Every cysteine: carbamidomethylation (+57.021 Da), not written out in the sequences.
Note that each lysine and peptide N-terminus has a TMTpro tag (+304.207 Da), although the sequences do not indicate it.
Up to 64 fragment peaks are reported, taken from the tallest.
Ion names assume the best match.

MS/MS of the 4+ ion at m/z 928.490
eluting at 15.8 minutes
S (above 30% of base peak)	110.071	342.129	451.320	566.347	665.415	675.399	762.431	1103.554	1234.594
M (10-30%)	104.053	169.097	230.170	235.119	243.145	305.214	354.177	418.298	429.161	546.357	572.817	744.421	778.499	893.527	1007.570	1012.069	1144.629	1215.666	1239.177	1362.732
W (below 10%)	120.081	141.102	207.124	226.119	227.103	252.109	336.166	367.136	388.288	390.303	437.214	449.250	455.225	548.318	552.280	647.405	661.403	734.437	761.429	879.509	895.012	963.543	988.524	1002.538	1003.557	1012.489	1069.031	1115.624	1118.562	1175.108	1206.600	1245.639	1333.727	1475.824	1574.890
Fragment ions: 104.053 is M immonium, 110.071 is H immonium, 120.081 is F immonium, 141.102 is PA-28 internal, 169.097 is PA internal, 207.124 is PH-28 internal, 226.119 is PAG internal, 227.103 is PE internal, 235.119 is PH internal, 252.109 is HN internal, 305.214 is whole tag, 336.166 is TPH internal, 342.129 is PED internal, 354.177 is PAGQ internal, 367.136 is HND internal, 390.303 is a1, 418.298 is b1, 429.161 is SPED internal, 437.214 is TPHT internal, 449.250 is PHTI internal, 451.320 is y1, 455.225 is PAGQT internal, 546.357 is b2, 548.318 is PHTIV internal, 552.280 is PAGQTP internal, 566.347 is y2, 572.817 is y7(2+), 647.405 is a3, 661.403 is PHTIVL internal, 665.415 is y3, 675.399 is b3, 734.437 is a4, 744.421 is b4-18, 762.431 is b4, 778.499 is y4, 893.527 is y5, 895.012 is y13(2+), 963.543 is y14(2+), 988.524 is b6, 1003.557 is y15-17(2+), 1007.570 is y6, 1012.069 is y15(2+), 1012.489 is b16(2+), 1069.031 is b17(2+), 1103.554 is b7, 1118.562 is b18(2+), 1144.629 is y7, 1175.108 is b19(2+), 1206.600 is a8, 1215.666 is y8, 1234.594 is b8, 1239.177 is y20(2+), 1362.732 is y9, 1475.824 is y10, 1574.890 is y11
Putative peptide: LQESPEDMPAGQTPHTIVLFAHNDLVDK
Assignment confidence: confident
Not ruled out: -
Monoisotopic mass: 3709.9271 Da
Explained intensity: 94%
Bond coverage: 22 of 27
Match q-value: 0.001
Protein match: DNA replication licensing factor MCM4 (Mcm4, P49717)
Neutral mass: 3709.931 Da

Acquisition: Sample organism: Mus musculus. Proteins were subjected to digestion with trypsin. The fragmentation method was HCD, and the measurements were made on Orbitrap Exploris 480.